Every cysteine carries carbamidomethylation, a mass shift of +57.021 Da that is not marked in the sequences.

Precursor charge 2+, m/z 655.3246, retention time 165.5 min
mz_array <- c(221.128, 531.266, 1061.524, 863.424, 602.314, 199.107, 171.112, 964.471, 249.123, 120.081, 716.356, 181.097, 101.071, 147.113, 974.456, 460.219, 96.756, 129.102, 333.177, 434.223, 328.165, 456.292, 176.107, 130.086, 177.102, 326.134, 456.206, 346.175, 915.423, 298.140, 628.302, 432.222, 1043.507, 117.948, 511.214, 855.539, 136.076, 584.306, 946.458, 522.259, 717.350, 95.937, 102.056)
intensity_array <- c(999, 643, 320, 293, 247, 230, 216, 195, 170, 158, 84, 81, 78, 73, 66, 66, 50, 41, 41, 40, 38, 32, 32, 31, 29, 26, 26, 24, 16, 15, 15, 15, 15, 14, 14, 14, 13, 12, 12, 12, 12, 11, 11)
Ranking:
#1 TFPTFNPATGEK: 99%
Molecular formula: C60H88N14O19
Calculated mass: 1308.6350 Da
Matched intensity: 90%
Cleavages seen: 8 of 11
Observed mass: 1308.635 Da
Order not shown by the fragments: T1-F2, P7-A8, G10-E11
Annotated peaks: 147.113: y1, 333.177: y3, 434.223: y4, 602.314: y6, 716.356: y7, 863.424: y8, 964.471: y9, 1061.524: y10, 531.266: y10 2+, 249.123: b2, 346.175: b3, 129.102: y1-H2O, 130.086: y1-NH3, 584.306: y6-H2O, 946.458: y9-H2O, 1043.507: y10-H2O, 522.259: y10-H2O 2+, 328.165: b3-H2O, 221.128: a2, 171.112: int. PT-CO, 181.097: int. PT-H2O, 199.107: int. PT, 456.206: int. PATGE, 460.219: int. PTFN, 102.056: imm E, 120.081: imm F

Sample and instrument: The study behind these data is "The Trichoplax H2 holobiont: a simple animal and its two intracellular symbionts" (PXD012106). Sample species: Trichoplax sp. H2. The sample: material: whole animals. Peptides were generated by digestion with trypsin. These are HCD spectra acquired on Q Exactive.